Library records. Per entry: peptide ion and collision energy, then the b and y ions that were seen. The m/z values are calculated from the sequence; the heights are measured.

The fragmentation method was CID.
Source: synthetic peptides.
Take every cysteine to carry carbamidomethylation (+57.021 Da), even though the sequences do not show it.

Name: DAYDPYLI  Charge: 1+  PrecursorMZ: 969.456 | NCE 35
350.135/1(b(3)) 408.249/1(y(3)) 465.162/1(b(4)) 505.302/22(y(4)) 562.214/1(b(5)) 620.329/5(y(5)) 725.278/11(b(6)) 783.392/3(y(6))
838.362/100(b(7)) 854.429/1(y(7))

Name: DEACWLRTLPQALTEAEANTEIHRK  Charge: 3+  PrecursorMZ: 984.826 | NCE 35
277.182/1(y(4)^2) 303.214/3(y(2)) 316.114/2(b(3)) 341.703/1(y(5)^2) 392.227/1(y(6)^2) 440.273/12(y(3)) 449.249/2(y(7)^2) 466.208/2(b(7)^2)
476.145/6(b(4)) 484.767/7(y(8)^2) 516.732/2(b(8)^2) 549.289/3(y(9)^2) 553.357/16(y(4)) 573.274/2(b(9)^2) 584.807/9(y(10)^2) 621.800/1(b(10)^2)
649.328/5(y(11)^2) 662.224/4(b(5)) 682.399/16(y(5)) 685.830/9(b(11)^2) 699.852/8(y(12)^2) 721.348/24(b(12)^2) 756.394/6(y(13)^2) 775.308/3(b(6))
777.890/5(b(13)^2) 783.447/16(y(6)) 791.913/5(y(14)^2) 828.414/10(b(14)^2) 855.942/6(y(15)^2) 892.935/7(b(15)^2) 897.490/42(y(7)) 904.469/38(y(16)^2)
928.454/16(b(16)^2) 931.409/14(b(7)) 961.010/7(y(17)^2) 968.527/34(y(8)) 992.975/2(b(17)^2) 1011.534/4(y(18)^2) 1028.494/3(b(18)^2) 1032.457/8(b(8))
1085.515/2(b(19)^2) 1089.585/9(y(19)^2) 1097.570/37(y(9)) 1136.039/4(b(20)^2) 1145.541/100(b(9)) 1168.607/35(y(10)) 1200.560/3(b(21)^2) 1239.167/5(y(21)^2)
1242.594/3(b(10)) 1257.103/7(b(22)^2) 1297.650/21(y(11)) 1319.182/3(y(22)^2) 1325.632/18(b(23)^2) 1354.700/5(y(23)^2) 1370.652/12(b(11)) 1398.697/27(y(12))
1403.682/7(b(24)^2) 1441.689/15(b(12)) 1511.781/6(y(13)) 1554.773/17(b(13)) 1582.818/3(y(14)) 1655.821/4(b(14)) 1710.877/1(y(15)) 1784.864/4(b(15))
1807.930/1(y(16)) 1855.901/3(b(16)) 1984.943/4(b(17))

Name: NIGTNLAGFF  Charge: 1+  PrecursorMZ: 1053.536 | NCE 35
313.155/1(y(2)) 370.176/1(y(3)) 386.203/2(b(4)) 441.213/1(y(4)) 500.246/3(b(5)) 554.297/4(y(5)) 613.330/14(b(6)) 668.340/11(y(6))
684.367/18(b(7)) 741.389/8(b(8)) 769.388/5(y(7)) 826.409/29(y(8)) 888.457/100(b(9)) 939.493/13(y(9))

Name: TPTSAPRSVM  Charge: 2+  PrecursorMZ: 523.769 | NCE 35
150.058/2(y(1)) 199.108/19(b(2)) 249.127/2(y(2)) 295.160/3(y(5)^2) 300.155/5(b(3)) 330.679/6(y(6)^2) 336.159/2(y(3)) 356.193/2(b(7)^2)
374.195/1(y(7)^2) 387.187/7(b(4)) 399.709/2(b(8)^2) 424.718/15(y(8)^2) 449.243/36(b(9)^2) 458.225/29(b(5)) 473.245/46(y(9)^2) 492.260/55(y(4))
555.277/1(b(6)) 589.313/100(y(5)) 660.350/36(y(6)) 711.378/2(b(7)) 747.382/38(y(7)) 798.410/2(b(8)) 848.429/37(y(8)) 897.479/8(b(9))
945.482/1(y(9))

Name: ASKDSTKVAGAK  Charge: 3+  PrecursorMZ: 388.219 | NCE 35
109.579/1(y(2)^2) 138.089/2(y(3)^2) 144.089/1(b(3)^2) 147.113/21(y(1)) 159.076/14(b(2)) 218.150/3(y(2)) 223.142/12(y(5)^2) 245.119/1(b(5)^2)
275.171/20(y(3)) 287.171/20(b(3)) 287.190/20(y(6)^2) 337.713/8(y(7)^2) 346.208/60(y(4)) 359.690/13(b(7)^2) 381.229/86(y(8)^2) 402.198/43(b(4))
409.224/18(b(8)^2) 438.743/41(y(9)^2) 445.277/87(y(5)) 473.254/22(b(10)^2) 489.230/9(b(5)) 502.790/100(y(10)^2) 508.772/23(b(11)^2) 546.306/77(y(11)^2)
573.372/9(y(6)) 590.278/15(b(6)) 674.420/2(y(7)) 718.373/12(b(7)) 761.452/2(y(8)) 817.441/1(b(8)) 876.479/3(y(9)) 888.479/1(b(9))

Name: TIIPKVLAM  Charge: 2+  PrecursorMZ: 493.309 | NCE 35
150.058/3(y(1)) 215.139/49(b(2)) 221.095/3(y(2)) 277.189/1(b(5)^2) 281.175/1(y(5)^2) 328.223/44(b(3)) 334.180/1(y(3)) 383.265/2(b(7)^2)
386.243/34(y(7)^2) 418.784/8(b(8)^2) 425.276/2(b(4)) 433.248/1(y(4)) 561.343/1(y(5)) 652.439/1(b(6)) 658.396/100(y(6)) 765.523/4(b(7))
771.480/69(y(7)) 836.560/9(b(8)) 884.564/1(y(8))

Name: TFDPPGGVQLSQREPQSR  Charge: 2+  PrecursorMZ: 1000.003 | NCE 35
364.150/1(b(3)) 461.203/1(b(4)) 487.262/3(y(4)) 558.256/1(b(5)) 614.823/1(y(10)^2) 615.277/1(b(6)) 616.305/1(y(5)) 664.357/1(y(11)^2)
672.299/1(b(7)) 692.868/1(y(12)^2) 756.876/1(b(14)^2) 769.905/1(y(14)^2) 771.367/1(b(8)) 772.406/1(y(6)) 805.402/1(b(15)^2) 818.432/100(y(15)^2)
869.431/1(b(16)^2) 875.945/1(y(16)^2) 899.426/1(b(9)) 900.465/1(y(7)) 949.479/1(y(17)^2) 987.497/1(y(8)) 1012.510/1(b(10)) 1099.542/1(b(11))
1100.581/1(y(9)) 1227.600/1(b(12)) 1228.639/1(y(10)) 1327.708/1(y(11)) 1383.702/1(b(13)) 1384.729/1(y(12)) 1441.751/1(y(13)) 1512.744/1(b(14))
1538.803/1(y(14)) 1609.797/1(b(15)) 1635.856/1(y(15)) 1737.855/1(b(16)) 1824.887/1(b(17))

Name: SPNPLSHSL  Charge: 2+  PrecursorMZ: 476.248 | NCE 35
185.092/25(b(2)) 219.134/10(y(2)) 222.116/1(y(4)^2) 278.658/1(y(5)^2) 299.135/5(b(3)) 327.184/17(y(6)^2) 356.193/6(y(3)) 367.185/22(b(7)^2)
384.206/60(y(7)^2) 396.188/4(b(4)) 410.701/35(b(8)^2) 432.732/40(y(8)^2) 443.225/18(y(4)) 509.272/7(b(5)) 556.309/8(y(5)) 596.304/2(b(6))
653.362/100(y(6)) 733.363/9(b(7)) 767.405/28(y(7)) 820.395/2(b(8)) 864.457/1(y(8))

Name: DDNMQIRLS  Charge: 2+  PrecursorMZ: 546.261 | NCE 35
219.134/7(y(2)) 231.061/1(b(2)) 345.104/3(b(3)) 374.213/2(y(6)^2) 375.235/18(y(3)) 431.234/12(y(7)^2) 437.198/14(b(7)^2) 476.145/10(b(4))
488.319/25(y(4)) 488.748/25(y(8)^2) 493.740/100(b(8)^2) 604.203/6(b(5)) 616.378/12(y(5)) 717.287/11(b(6)) 747.418/4(y(6)) 861.461/2(y(7))
873.388/15(b(7)) 976.488/1(y(8)) 986.472/7(b(8))